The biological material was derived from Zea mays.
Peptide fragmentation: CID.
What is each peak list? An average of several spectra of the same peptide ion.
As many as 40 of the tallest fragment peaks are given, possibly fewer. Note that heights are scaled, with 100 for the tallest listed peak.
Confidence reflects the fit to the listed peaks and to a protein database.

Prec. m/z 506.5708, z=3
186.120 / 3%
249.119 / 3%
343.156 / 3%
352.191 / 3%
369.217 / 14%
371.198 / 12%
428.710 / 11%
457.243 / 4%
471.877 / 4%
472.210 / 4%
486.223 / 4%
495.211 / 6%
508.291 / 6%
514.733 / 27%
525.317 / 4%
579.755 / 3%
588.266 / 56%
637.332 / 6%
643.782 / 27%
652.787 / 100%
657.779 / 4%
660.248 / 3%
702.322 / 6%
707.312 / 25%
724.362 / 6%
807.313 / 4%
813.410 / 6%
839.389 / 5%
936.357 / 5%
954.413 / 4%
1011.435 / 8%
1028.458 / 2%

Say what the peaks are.
369.22: y3, 525.32: y4, 371.20: y6++, 428.71: y7++, 486.22: y8++, 1028.46: y9, 514.73: y9++, 588.27: y10++, 652.79: y11++, 702.32: y12++, 343.16: b3, 352.19: y3-NH3, 508.29: y4-NH3, 637.33: y5-NH3, 724.36: y6-NH3, 839.39: y7-NH3, 954.41: y8-NH3, 1011.44: y9-NH3, 579.76: y10-NH3++, 643.78: y11-H2O++, 472.21: b4-H2O, 186.12: a2

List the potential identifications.
1. NVEFGDDSERPPR: 99%

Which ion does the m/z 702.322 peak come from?
mz=702.322; ion=y12++; description=the last 12 residues (VEFGDDSERPPR), charge 2+

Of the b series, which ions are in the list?
b3.